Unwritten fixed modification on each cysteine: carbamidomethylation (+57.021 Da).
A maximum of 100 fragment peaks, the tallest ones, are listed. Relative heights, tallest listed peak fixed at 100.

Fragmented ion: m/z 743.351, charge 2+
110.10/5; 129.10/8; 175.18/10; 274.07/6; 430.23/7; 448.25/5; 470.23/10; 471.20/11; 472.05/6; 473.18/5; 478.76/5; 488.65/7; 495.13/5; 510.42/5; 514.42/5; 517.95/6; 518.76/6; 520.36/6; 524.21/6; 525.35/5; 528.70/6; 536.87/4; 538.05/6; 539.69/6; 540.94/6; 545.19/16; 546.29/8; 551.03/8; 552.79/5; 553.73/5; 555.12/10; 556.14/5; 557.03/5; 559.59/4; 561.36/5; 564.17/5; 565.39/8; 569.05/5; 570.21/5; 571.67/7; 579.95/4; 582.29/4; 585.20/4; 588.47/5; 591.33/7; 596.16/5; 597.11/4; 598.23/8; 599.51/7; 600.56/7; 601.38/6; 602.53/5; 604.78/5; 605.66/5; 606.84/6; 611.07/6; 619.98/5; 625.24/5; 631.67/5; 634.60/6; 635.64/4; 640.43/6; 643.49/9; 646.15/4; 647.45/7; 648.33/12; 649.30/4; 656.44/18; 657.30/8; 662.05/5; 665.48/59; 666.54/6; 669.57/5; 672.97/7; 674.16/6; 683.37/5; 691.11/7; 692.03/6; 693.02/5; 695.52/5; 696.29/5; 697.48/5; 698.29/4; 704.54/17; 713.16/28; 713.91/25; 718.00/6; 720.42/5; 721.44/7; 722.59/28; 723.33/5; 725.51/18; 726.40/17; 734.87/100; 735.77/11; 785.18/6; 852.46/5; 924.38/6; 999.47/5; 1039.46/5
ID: SWRDEGREHTGR
Confidence: high, 99%
Monoisotopic mass: 1484.6869 Da | Backbone bonds with an ion: 5 of 11 | Protein: Pre-B-cell leukemia transcription factor-interacting protein 1 (Pbxip1, Q3TVI8) | Taxon: Mus musculus | Measured neutral mass: 1484.687 Da | Order taken from the database: S1-W2, E5-E8, H9-G11
Labelled peaks: immonium H at 110.10, y1+ at 175.18, b2+ at 274.07, b3+ at 430.23, y4+ at 470.23, y8++ at 471.20, b4+ at 545.19, y5-NH3+ at 582.29, b5-H2O+ or b11++ at 656.44, b6-H2O+ at 713.16, b8-NH3+ at 999.47

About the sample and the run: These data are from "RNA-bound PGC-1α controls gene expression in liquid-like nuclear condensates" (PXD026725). The biological source of the sample is Mus musculus. Proteins were digested with trypsin. The fragment scans are low resolution (about ±0.5 m/z).